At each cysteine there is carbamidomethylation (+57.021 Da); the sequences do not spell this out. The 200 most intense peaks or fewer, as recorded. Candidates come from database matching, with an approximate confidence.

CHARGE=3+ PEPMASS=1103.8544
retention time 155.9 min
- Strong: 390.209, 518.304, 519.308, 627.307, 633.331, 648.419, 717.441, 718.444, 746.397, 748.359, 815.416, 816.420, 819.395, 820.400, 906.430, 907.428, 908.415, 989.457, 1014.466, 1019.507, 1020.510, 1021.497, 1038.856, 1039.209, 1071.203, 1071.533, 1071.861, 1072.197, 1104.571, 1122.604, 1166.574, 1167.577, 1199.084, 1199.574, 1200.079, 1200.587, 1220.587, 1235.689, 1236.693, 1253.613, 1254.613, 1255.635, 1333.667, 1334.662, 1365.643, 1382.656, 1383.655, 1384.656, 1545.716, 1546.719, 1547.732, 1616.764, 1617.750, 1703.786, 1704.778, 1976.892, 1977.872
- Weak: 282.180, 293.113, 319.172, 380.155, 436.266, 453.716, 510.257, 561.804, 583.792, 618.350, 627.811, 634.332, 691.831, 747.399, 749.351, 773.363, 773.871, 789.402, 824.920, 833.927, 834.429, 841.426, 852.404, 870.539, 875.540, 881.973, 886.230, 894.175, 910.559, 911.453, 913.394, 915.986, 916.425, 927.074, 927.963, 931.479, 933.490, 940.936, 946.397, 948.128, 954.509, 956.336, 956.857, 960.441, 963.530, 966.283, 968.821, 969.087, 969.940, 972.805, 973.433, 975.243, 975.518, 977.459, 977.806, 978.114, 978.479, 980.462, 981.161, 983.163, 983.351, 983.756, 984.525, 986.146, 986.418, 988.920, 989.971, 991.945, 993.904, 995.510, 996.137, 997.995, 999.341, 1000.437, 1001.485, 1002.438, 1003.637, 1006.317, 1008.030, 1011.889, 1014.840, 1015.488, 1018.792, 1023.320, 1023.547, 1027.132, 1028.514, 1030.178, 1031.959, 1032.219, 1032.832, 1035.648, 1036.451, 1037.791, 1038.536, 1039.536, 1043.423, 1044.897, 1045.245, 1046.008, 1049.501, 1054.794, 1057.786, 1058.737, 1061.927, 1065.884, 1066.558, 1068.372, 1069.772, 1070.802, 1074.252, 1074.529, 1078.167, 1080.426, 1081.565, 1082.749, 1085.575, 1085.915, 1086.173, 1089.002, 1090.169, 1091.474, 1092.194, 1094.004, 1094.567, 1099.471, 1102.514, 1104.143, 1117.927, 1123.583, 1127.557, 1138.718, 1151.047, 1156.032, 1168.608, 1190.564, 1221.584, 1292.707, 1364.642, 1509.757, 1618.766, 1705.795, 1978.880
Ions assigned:
  282.18 b3-H3PO4
  293.11 YE internal
  319.17 y3
  380.16 b3
  390.21 y4
  453.72 y9(2+)
  510.26 y10(2+)
  518.30 y5
  519.31 y5 13C
  561.80 b10-H3PO4(2+)
  583.79 y11(2+)
  618.35 b11-H3PO4(2+)
  627.31 y12(2+)
  627.81 y12(2+) 13C
  633.33 y6
  634.33 y6 13C
  648.42 b6-H3PO4
  691.83 y13(2+)
  746.40 b6
  747.40 b6 13C
  748.36 y7
  773.36 y14(2+)
  773.87 y14(2+) 13C
  815.42 b7-H3PO4
  816.42 b7-H3PO4 13C
  819.40 y8
  820.40 y8 13C
  833.93 b16-H3PO4(2+)
  834.43 b16-H3PO4(2+) 13C
  852.40 y16(2+)
  906.43 y9
  907.43 y9 13C
  908.42 y17-NH3(2+)
  913.39 b7
  960.44 y18(2+)
  1019.51 y10
  1020.51 y10 13C
  1071.20 precursor-H3PO4(3+)
  1071.53 precursor-H3PO4(3+) 13C
  1071.86 precursor-H3PO4(3+) 13C2
  1072.20 precursor-H3PO4(3+) 13C3
  1122.60 b10-H3PO4
  1166.57 y11
  1167.58 y11 13C
  1190.56 y23-NH3(2+)
  1199.08 y23(2+)
  1220.59 b10
  1221.58 b10 13C
  1235.69 b11-H3PO4
  1236.69 b11-H3PO4 13C
  1253.61 y12
  1254.61 y12 13C
  1292.71 b12-H3PO4
  1333.67 b11
  1334.66 b11 13C
  1364.64 y13-H2O
  1365.64 y13-NH3
  1382.66 y13
  1383.66 y13 13C
  1384.66 y13 13C2
  1545.72 y14
  1546.72 y14 13C
  1547.73 y14 13C2
  1616.76 y15
  1703.79 y16
  1704.78 y16 13C
  1705.80 y16 13C2
  1976.89 y19
Peptide: VLS[Phospho]PLRS[Phospho]PPLIGSESAYESFLSADDKASGR (prob. 0.99)
Elemental formula: C138H223N37O53P2
Matched intensity: 58%
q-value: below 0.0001
Observed mass: 3308.541 Da
Stretches of unproven order: V1-S3, P4-R6, P8-L10, S13-E14, S28-R30

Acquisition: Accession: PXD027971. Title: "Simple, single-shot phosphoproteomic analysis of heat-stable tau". The study's record names Macaca mulatta and Rattus norvegicus. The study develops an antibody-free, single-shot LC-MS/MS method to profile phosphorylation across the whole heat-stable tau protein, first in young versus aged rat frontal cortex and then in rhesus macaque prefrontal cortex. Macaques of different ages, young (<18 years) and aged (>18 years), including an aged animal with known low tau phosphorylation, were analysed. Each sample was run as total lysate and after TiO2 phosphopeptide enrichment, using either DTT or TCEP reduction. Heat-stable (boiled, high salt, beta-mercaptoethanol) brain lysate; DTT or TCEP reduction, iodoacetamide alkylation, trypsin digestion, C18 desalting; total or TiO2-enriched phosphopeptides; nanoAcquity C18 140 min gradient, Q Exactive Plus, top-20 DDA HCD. The sample: material: dorsolateral prefrontal cortex; time: 25.3 years of age; age group: aged; extract: heat-stable fraction, TiO2 phosphopeptide enrichment. Digestion was done with trypsin.